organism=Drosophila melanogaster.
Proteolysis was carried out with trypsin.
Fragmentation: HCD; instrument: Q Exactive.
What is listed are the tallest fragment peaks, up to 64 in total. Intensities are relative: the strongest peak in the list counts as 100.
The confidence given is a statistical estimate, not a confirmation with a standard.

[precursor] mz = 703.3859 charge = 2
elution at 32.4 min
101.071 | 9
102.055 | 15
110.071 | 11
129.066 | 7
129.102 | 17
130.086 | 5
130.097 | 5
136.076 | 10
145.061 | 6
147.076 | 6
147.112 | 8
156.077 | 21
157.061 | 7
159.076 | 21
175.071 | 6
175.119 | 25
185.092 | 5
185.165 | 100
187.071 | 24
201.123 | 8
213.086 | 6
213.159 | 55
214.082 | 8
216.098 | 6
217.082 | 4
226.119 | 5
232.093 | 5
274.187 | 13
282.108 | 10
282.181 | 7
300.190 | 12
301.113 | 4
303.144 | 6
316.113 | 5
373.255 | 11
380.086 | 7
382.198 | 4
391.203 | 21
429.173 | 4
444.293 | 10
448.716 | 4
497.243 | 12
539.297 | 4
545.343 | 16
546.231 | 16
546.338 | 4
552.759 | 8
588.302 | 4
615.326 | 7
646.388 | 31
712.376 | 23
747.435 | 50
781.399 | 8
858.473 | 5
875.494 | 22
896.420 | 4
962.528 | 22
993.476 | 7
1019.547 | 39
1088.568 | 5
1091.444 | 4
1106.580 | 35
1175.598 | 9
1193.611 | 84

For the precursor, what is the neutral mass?
Evaluating 2 × (m/z − 1.00728) gives 1404.757 Da.

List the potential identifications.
{"VLSSGSQTTTAVVR": "99%"}

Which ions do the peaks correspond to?
a_2 at 185.17, y_12 at 1193.61, b_2 at 213.16, y_7 at 747.44, y_10 at 1019.55, y_11 at 1106.58, y_6 at 646.39, y_1 at 175.12, y_8 at 875.49, y_9 at 962.53, y_5 at 545.34, y_2 at 274.19, b_3 at 300.19, y_3 at 373.26, y_4 at 444.29, immonium Q at 101.07, y_12-H2O at 1175.60, internal LS at 201.12, internal SSG-H2O at 214.08, internal SS-H2O at 157.06, b_3-H2O at 282.18, internal SS at 175.07, internal SS-CO at 147.08, internal SQ at 216.10, internal SG at 145.06, y_8-NH3 at 858.47, y_11-H2O at 1088.57, internal SSG at 232.09, y_12-H2O 2+ at 588.30

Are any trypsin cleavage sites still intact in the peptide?
None.

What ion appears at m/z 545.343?
m/z 545.343 is y_5: the last 5 residues (TAVVR), charge 1+.